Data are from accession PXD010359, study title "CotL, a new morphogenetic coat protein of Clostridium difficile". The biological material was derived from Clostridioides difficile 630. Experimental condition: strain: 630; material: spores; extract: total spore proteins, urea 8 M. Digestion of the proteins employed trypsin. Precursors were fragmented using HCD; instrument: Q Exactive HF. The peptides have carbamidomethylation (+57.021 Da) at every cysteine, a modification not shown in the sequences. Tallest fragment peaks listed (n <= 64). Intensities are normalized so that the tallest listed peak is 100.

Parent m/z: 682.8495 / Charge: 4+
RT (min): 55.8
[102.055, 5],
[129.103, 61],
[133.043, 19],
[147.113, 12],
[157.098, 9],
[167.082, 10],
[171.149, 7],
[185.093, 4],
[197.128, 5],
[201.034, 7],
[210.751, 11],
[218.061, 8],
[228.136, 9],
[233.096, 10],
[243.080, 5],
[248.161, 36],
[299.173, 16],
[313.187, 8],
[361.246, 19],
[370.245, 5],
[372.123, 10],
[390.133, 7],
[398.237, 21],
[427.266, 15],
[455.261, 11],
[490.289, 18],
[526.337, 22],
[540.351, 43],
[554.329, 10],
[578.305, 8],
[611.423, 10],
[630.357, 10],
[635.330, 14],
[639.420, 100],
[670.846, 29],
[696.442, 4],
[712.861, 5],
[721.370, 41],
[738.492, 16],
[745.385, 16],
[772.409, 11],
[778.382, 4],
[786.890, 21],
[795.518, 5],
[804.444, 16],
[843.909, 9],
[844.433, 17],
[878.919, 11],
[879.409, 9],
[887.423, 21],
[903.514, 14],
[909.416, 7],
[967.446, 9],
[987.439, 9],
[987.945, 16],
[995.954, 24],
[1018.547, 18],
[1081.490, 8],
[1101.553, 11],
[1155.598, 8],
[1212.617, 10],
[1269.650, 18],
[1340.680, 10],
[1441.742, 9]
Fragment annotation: y1 at 147.113; y2 at 248.161; y3 at 361.246; y4 at 490.289; y7 at 804.444; y8 at 903.514; y9 at 1018.547; y10 at 1155.598; y10²⁺ at 578.305; y11 at 1212.617; y12 at 1269.650; y12²⁺ at 635.330; y13 at 1340.680; y13²⁺ at 670.846; y14 at 1441.742; y14²⁺ at 721.370; y15²⁺ at 786.890; y16²⁺ at 843.909; y17²⁺ at 887.423; y18²⁺ at 967.446; y19²⁺ at 995.954; b6 at 540.351; b7 at 639.420; b8 at 738.492; b9 at 795.518; y1-H2O at 129.103; y14-NH3²⁺ at 712.861; y17-NH3²⁺ at 878.919; y19-NH3²⁺ at 987.439; b17-H2O²⁺ at 778.382; a7 at 611.423; internal-GV at 157.098; internal-GC at 218.061; internal-GVA at 228.136; internal-MT at 233.096; internal-GVAA at 299.173; Imm-E at 102.055; Imm-C(cam) at 133.043; y19-NH3²⁺+i at 987.945
Assignment: IKGVAAVVGCSNMTAGGHDVNTVELTK
Reliability: 0.99
PTMs: only the fixed ones
Calculated monoisotopic mass: 2727.3684 Da
Mass error: +0.2 ppm
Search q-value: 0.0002
Protein match: Carbon monoxide dehydrogenase (cooS, Q18CR1)
Position in protein: 437-463
Organism: Clostridioides difficile
Residues whose order the peaks leave open: I1-A6, N21-V23
Likely co-fragmented peptide: EMEIVSQKEQVDVNELR/3 at m/z 682.68, with b3 at 390.133; y5 at 630.357; y6 at 745.385; y9 at 1101.553